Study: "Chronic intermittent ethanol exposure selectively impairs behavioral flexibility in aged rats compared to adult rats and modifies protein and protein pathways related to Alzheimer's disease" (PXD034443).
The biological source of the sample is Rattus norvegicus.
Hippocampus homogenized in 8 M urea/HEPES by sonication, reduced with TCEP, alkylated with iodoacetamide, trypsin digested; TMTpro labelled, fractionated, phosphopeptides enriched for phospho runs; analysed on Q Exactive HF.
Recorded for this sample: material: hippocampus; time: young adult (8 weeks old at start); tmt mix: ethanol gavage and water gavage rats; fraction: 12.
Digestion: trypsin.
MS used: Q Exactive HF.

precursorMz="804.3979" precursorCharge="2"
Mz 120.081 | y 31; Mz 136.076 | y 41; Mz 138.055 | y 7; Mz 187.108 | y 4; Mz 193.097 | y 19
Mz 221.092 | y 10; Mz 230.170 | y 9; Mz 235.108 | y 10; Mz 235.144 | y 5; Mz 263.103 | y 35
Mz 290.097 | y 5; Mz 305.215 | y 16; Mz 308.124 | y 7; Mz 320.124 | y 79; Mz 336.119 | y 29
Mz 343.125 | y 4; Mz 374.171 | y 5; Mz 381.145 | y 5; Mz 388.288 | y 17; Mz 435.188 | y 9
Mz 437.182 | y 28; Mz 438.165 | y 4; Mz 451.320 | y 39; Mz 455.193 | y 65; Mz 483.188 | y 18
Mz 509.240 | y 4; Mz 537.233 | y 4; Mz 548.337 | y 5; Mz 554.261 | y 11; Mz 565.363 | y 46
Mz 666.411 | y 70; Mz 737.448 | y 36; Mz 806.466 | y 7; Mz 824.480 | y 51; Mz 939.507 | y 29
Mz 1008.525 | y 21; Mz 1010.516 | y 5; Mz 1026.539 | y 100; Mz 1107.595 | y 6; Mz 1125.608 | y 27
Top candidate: FDGYVSDSATNK[+304.2071]
Assignment confidence: 0.99
Also possible: none
PTMs: a TMTpro tag on K12
Theoretical neutral mass: 1606.7800 Da
Precursor mass error: +0.8 ppm
Explained intensity: 88%
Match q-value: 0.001
From protein: Long-chain fatty acid transport protein 1 (Slc27a1, P97849)
Position in protein: 463-474
Protein's organism: Rattus norvegicus
Stretches of unproven order: F1-D2
What each peak is: 120.081 = imm F | 136.076 = imm Y | 187.108 = internal VS | 193.097 = internal GY-CO | 221.092 = internal GY | 235.108 = a(2) | 263.103 = b(2) | 290.097 = internal SDS | 305.215 = cleaved tag | 320.124 = b(3) | 336.119 = internal DGY | 435.188 = internal DGYV | 451.320 = y(1) | 455.193 = a(4) | 483.188 = b(4) | 548.337 = y(2)-NH3 | 565.363 = y(2) | 666.411 = y(3) | 737.448 = y(4) | 806.466 = y(5)-H2O | 824.480 = y(5) | 939.507 = y(6) | 1008.525 = y(7)-H2O | 1026.539 = y(7) | 1107.595 = y(8)-H2O | 1125.608 = y(8)